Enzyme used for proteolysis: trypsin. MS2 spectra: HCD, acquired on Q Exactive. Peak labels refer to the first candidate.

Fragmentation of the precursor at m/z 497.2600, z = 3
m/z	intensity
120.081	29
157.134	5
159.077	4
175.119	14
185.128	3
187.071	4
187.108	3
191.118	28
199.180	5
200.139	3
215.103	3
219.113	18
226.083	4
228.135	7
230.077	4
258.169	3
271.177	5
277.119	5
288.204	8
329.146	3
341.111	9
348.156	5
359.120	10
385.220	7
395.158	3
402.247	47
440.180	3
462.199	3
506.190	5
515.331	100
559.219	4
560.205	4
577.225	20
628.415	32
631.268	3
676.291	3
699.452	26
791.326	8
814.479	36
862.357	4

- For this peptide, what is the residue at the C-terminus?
  Arginine, symbol R.

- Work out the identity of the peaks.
  y1 at 175.12, y2 at 288.20, y3 at 402.25, y4 at 515.33, y4(2+) at 258.17, y5 at 628.42, y6 at 699.45, y7 at 814.48, b2 at 219.11, b3 at 348.16, b4 at 462.20, b5 at 577.23, b6 at 676.29, b7 at 791.33, b8 at 862.36, y2-NH3 at 271.18, y3-NH3 at 385.22, b5-H2O at 559.22, b5-NH3 at 560.21, a2 at 191.12, internal AL-CO at 157.13, internal DA-CO at 159.08, internal AL at 185.13, internal DA at 187.07, internal DV-CO at 187.11, internal LN-CO at 200.14, internal DV at 215.10, internal LN at 228.14, internal ND at 230.08, internal FE at 277.12, internal NDV at 329.15, internal END-H2O at 341.11, internal END at 359.12, internal FEND at 506.19, Imm-F at 120.08

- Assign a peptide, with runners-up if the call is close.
  1. AFENDVDALLNLR (confidence 99%)

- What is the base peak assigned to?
  The peak at m/z 515.331 comes from y4, that is, the last 4 residues (LNLR), charge 1+.

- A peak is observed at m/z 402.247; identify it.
  m/z 402.247 is identified as y3, representing the last 3 residues (NLR), charge 1+.